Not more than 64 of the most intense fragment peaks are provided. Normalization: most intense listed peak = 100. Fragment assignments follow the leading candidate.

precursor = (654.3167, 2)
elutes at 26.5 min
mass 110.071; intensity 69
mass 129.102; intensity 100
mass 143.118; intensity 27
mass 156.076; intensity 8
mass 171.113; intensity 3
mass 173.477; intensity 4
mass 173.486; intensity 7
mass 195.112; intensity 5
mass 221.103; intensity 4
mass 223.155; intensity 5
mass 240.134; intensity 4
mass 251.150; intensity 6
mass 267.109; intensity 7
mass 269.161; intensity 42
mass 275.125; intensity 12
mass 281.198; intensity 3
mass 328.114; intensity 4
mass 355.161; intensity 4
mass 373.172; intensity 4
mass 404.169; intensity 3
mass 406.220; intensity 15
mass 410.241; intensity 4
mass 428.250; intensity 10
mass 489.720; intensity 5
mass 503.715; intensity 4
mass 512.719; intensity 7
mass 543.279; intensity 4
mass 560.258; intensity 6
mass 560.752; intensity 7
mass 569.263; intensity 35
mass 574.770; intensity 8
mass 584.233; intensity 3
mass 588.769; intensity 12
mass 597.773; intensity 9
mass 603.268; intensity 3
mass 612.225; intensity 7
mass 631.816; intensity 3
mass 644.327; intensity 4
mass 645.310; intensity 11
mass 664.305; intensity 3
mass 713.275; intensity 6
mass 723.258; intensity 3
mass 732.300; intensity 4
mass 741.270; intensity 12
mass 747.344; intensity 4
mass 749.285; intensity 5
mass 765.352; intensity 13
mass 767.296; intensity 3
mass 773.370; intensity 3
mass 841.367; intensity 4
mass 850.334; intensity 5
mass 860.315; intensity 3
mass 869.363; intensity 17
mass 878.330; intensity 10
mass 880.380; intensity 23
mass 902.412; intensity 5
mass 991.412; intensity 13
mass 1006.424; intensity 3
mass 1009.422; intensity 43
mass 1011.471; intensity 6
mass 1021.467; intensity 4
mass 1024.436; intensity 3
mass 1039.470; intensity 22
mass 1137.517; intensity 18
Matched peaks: 110.07 (H immonium) | 143.12 (a2) | 171.11 (b2) | 251.15 (y2-H2O) | 267.11 (EH internal) | 269.16 (y2) | 275.13 (HH internal) | 281.20 (b3-H2O) | 355.16 (KED-H2O internal) | 373.17 (KED internal) | 404.17 (EHH internal) | 406.22 (y3) | 410.24 (b4-H2O) | 428.25 (b4) | 543.28 (b5) | 560.26 (y9-H2O(2+)) | 560.75 (y9-NH3(2+)) | 569.26 (y9(2+)) | 588.77 (b10(2+)) | 644.33 (b6) | 645.31 (precursor-H2O(2+)) | 664.31 (y5) | 747.34 (y6-H2O) | 765.35 (y6) | 773.37 (b7) | 880.38 (y7) | 902.41 (b8) | 991.41 (y8-H2O) | 1009.42 (y8) | 1011.47 (a9) | 1021.47 (b9-H2O) | 1039.47 (b9) | 1137.52 (y9)
Best hit: GIKEDTEEHHL
Reliability: 99%
Not ruled out: none close
Mods: none | Molecular formula: C55H86N16O21 | Calculated mass: 1306.6153 Da | Error: +2.7 ppm | Bond coverage: 9 of 10 | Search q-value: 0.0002

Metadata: Organism: Homo sapiens. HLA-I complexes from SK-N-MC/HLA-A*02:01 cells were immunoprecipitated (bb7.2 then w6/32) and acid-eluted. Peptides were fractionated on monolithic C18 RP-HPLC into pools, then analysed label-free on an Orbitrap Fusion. Conditions of this sample: run type: fraction series; strain: SK-N-MC expressing HLA-A*02:01; material: cells; health: Ewing sarcoma; treatment: interferon gamma; dose: 100 IU/mL; time: 24 h; extract: HLA class I peptides (bb7.2 immunoprecipitation); fraction: 2. The peptides were measured without protease digestion. The measurements used Orbitrap Fusion as the mass spectrometer and HCD for fragmentation.